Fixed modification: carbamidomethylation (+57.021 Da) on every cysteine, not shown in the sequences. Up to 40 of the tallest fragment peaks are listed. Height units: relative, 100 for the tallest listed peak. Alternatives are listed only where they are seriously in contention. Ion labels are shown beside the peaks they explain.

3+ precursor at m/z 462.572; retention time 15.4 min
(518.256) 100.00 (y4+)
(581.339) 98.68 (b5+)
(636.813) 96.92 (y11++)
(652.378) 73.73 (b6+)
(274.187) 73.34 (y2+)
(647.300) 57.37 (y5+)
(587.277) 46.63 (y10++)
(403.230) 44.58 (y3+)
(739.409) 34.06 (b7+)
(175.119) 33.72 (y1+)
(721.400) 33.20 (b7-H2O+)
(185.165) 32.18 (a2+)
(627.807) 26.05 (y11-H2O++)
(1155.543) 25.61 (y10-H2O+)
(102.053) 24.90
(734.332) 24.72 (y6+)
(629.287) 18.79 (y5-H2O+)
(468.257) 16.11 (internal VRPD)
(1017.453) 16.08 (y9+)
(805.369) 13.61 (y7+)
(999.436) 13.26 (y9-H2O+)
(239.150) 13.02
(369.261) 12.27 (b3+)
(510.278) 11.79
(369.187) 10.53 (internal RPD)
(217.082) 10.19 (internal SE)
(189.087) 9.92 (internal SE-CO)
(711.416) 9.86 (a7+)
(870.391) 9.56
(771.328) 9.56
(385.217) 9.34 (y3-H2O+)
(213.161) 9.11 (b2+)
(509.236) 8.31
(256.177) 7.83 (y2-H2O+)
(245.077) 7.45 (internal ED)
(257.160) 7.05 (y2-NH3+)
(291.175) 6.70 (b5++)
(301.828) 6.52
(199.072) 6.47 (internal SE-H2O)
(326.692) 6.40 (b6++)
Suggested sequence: IVRPDASEDEVR
Confidence: very strong
PTMs: none
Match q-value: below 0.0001
Protein match: t-SNARE coiled-coil homology domain-containing protein (SMACR_07391, A0A8S8ZL40)
Protein positions: 180-191
Residues the ladder does not order: P4-D5

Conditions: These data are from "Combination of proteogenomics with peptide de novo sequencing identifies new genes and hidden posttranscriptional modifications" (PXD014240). Source species: Sordaria macrospora. Recorded for this sample: strain: R19027 (wild type); genotype: wild type; genome: PRJNA391581; material: mycelium; time: 7 days; medium: BMM liquid medium; method: trypsin digestion, pH 8. The peptides come from proteins digested with trypsin.